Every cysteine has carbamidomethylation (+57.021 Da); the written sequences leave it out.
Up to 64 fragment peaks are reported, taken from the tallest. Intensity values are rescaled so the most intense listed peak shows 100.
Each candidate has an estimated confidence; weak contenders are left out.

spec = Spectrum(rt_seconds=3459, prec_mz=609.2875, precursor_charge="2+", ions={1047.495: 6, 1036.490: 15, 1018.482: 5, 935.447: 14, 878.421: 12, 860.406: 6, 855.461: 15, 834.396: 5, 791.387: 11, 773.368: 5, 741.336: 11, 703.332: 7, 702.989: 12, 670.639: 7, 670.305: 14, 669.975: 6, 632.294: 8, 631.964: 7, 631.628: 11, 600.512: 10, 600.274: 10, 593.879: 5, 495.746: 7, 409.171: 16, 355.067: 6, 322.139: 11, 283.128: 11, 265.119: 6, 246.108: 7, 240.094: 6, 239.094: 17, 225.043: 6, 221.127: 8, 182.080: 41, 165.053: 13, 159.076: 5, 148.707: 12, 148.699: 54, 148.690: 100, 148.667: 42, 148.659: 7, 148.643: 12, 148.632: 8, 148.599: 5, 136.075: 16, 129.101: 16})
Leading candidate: KIEFDSASGTY
Confidence: 90%
Modified residues: none
Chemical formula: C54H80N12O20
Mass error: -0.6 ppm
Protein match: Dolichyl-diphosphooligosaccharide--protein glycosyltransferase subunit 2 (RPN2, P04844)
Position in protein: 469-479
Peptide ends: one end was not made by the enzyme
Labelled peaks:
136.075  immonium Y
182.080  y1
246.108  internal SAS
265.119  y2-H2O
283.128  y2
322.139  y3-H2O
409.171  y4-H2O
703.332  b6-NH3
791.387  b7
860.406  b8-H2O
878.421  b8
935.447  b9
1018.482  b10-H2O
1036.490  b10

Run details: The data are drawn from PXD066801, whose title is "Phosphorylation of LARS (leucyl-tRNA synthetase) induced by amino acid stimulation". Sample organism: Homo sapiens. Experimental condition: strain: HEK293T; material: cells; genotype: overexpression of FLAG-tagged LARS; extract: anti-FLAG affinity purification, in-gel digest of LARS band. Protease for the digest: trypsin. The experiment used Orbitrap Eclipse as its mass spectrometer.